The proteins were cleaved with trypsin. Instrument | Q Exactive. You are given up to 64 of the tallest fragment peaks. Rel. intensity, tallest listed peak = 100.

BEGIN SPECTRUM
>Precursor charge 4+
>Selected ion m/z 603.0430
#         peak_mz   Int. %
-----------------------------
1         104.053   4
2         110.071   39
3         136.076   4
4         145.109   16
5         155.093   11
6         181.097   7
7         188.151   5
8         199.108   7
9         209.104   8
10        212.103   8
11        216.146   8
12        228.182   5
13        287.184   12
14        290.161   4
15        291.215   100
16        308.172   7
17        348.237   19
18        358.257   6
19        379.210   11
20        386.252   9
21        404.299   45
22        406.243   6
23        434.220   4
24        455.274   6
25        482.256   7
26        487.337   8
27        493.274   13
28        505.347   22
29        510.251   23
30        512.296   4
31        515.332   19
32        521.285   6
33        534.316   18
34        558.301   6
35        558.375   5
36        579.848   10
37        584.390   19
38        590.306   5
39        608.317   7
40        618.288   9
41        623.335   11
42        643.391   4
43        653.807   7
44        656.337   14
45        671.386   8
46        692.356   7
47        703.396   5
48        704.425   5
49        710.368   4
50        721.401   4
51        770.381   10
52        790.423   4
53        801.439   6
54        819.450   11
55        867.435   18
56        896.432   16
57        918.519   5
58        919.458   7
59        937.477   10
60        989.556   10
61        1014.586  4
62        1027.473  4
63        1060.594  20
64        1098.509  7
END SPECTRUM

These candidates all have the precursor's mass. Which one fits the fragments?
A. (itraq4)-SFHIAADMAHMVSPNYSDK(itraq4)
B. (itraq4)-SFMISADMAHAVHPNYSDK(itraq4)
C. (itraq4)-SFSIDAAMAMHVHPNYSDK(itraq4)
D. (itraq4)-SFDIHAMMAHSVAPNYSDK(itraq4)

The answer is (itraq4)-SFMISADMAHAVHPNYSDK(itraq4), option B.

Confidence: 0.99
Annotation: 291.215 y1+, 110.071 imm(H), 510.251 b3+, 867.435 y6+, 896.432 b7+, 145.109 cleaved tag, 656.337 y4+, 493.274 y3+, 379.210 b2+, 623.335 b4+, 770.381 y5+, 618.288 b10++, 212.103 PN internal, 209.104 AH internal, 1098.509 b9+, 653.807 b11++, 692.356 b5-H2O+, 482.256 a3+, 308.172 HAV internal, 406.243 y2+, 136.076 imm(Y), 104.053 imm(M), 710.368 b5+, 434.220 y6++, 1027.473 b8+